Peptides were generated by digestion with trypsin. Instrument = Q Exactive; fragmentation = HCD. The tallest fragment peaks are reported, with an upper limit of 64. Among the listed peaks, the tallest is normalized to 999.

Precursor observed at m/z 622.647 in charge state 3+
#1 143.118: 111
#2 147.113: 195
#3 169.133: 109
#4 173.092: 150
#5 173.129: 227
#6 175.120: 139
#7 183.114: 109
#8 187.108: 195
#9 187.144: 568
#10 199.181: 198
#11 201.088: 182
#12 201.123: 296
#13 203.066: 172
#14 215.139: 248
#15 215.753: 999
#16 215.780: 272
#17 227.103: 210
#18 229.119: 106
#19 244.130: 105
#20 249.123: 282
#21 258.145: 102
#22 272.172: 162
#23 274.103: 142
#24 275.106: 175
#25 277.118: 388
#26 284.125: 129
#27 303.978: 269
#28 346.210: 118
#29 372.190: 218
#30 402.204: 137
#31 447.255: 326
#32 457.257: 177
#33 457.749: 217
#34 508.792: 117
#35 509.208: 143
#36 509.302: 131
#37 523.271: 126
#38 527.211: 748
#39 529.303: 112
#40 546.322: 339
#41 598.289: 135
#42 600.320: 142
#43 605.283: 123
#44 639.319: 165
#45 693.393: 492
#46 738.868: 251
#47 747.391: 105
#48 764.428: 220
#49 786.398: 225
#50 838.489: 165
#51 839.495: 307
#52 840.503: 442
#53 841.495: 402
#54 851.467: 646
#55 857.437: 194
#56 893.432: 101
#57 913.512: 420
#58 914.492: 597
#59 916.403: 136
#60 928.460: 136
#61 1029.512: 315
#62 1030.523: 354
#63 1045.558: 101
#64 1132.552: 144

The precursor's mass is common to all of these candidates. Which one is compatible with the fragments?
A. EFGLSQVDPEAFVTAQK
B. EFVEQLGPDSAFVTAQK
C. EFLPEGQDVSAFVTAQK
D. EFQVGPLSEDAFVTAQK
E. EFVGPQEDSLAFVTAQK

Option C: EFLPEGQDVSAFVTAQK. Count the b and y ions that match: 7 for A, 8 for B, 10 for C, 7 for D and 7 for E.

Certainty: 0.99
Identified fragments:
147.113,y1
249.123,a2
258.145,y2-NH3
277.118,b2
284.125,int(PEG)
346.210,y3
372.190,b3-H2O
447.255,y4
527.211,int(PEGQD)
529.303,y5-NH3
546.322,y5
598.289,b5-H2O
693.393,y6
738.868,y14++
764.428,y7
786.398,y15-H2O++
851.467,y8
916.403,b8